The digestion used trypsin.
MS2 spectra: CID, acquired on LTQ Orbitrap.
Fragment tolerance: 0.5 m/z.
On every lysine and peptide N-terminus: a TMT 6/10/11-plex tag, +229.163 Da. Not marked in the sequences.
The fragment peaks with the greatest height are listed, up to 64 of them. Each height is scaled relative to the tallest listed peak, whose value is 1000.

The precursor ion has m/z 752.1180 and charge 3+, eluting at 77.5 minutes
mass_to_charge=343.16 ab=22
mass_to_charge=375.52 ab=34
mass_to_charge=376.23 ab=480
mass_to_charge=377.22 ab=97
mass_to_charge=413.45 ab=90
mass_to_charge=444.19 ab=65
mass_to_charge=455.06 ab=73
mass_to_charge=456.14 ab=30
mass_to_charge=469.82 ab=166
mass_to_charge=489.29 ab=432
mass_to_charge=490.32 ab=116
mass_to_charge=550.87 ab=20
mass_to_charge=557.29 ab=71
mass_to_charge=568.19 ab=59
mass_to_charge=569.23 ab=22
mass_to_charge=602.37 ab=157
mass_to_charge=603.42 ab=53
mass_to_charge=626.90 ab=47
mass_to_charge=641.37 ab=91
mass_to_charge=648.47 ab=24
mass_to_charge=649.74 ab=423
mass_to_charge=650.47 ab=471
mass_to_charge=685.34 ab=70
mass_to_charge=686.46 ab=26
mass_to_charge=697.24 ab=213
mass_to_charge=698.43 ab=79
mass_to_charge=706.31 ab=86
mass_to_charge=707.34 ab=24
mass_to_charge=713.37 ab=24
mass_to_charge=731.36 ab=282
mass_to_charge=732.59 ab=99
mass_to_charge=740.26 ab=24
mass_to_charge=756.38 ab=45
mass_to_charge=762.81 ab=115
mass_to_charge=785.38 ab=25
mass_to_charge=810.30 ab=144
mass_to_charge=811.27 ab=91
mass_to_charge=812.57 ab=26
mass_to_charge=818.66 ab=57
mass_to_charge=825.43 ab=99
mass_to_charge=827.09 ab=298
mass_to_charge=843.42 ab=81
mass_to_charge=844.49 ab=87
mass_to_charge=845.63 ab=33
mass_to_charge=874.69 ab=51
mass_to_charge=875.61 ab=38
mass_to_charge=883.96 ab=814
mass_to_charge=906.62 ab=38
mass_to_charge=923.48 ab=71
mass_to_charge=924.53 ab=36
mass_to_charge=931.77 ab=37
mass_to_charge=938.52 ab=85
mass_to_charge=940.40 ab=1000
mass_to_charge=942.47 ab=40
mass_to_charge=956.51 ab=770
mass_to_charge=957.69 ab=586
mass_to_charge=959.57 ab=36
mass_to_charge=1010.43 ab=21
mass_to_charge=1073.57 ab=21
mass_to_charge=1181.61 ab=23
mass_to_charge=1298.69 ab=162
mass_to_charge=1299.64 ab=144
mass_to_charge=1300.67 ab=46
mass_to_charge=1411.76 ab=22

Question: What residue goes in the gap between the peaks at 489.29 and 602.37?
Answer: Gap of 113.08 observed, consistent with residue mass 113.08 for leucine or isoleucine (L/I).

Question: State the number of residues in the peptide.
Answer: 16 residues.

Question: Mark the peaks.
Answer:
ion	m/z
y1	376.23
y1 isotope	377.22
b2	444.19
y2	489.29
y2 isotope	490.32
b3	557.29
y3	602.37
y3 isotope	603.42
y9-NH3²⁺ or y9-H2O²⁺	641.37
b10²⁺	648.47
y9²⁺	649.74
b4	685.34
b4 isotope	686.46
y10²⁺ or b11²⁺	706.31
y4-H2O	713.37
y4	731.36
b5	756.38
b12²⁺	762.81
y12²⁺	785.38
b6-H2O	825.43
b13²⁺	827.09
b6	843.42
y5	844.49
y5 isotope	845.63
b14²⁺	883.96
b7-H2O	938.52
b15²⁺	940.40
y6-NH3	942.47
b7	956.51
b7 isotope	957.69
y6	959.57
y7	1073.57
b9	1181.61
y9	1298.69
y9 isotope	1299.64
y10	1411.76

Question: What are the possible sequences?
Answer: TILQASLPQNDIEILK
How sure: 0.99

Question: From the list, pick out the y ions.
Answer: y1, y2, y3, y4, y5, y6, y7, y9, y10 and y12.

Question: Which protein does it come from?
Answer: Intermembrane lipid transfer protein VPS13C (VPS13C, Q709C8), residues 1819 to 1834.

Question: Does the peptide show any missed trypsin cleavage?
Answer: Zero missed sites.